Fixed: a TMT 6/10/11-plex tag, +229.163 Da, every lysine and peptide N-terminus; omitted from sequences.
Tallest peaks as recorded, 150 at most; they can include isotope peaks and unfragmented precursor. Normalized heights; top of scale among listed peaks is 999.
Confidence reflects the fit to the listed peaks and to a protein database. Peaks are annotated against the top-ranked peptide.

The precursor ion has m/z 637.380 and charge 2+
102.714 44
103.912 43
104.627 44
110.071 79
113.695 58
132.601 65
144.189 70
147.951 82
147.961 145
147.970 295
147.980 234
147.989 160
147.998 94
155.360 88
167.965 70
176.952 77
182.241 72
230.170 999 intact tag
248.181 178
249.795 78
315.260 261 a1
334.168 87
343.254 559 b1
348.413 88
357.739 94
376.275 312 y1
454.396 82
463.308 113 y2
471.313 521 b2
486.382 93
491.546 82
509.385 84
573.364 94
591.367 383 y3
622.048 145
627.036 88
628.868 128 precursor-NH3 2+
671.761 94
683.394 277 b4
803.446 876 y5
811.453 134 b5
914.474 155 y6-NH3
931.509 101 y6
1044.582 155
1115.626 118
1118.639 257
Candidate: LQPDQSK [probable, 95%]
Theoretical neutral mass: 1272.7443 Da
Share of listed intensity explained: 58%
Bond coverage: 5 of 6
Precursor neutral mass: 1272.745 Da

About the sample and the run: The specimen is from Canis lupus familiaris. APEX2 biotin-phenol labelling, SP3 digestion with trypsin, TMT10plex labelling, high-pH fractionation into 6 fractions, nanoLC on Orbitrap Fusion Lumos, data-dependent acquisition. Sample details: strain: MDCK-II. Enzyme: trypsin. Tandem mass spectra were obtained on Orbitrap Fusion Lumos.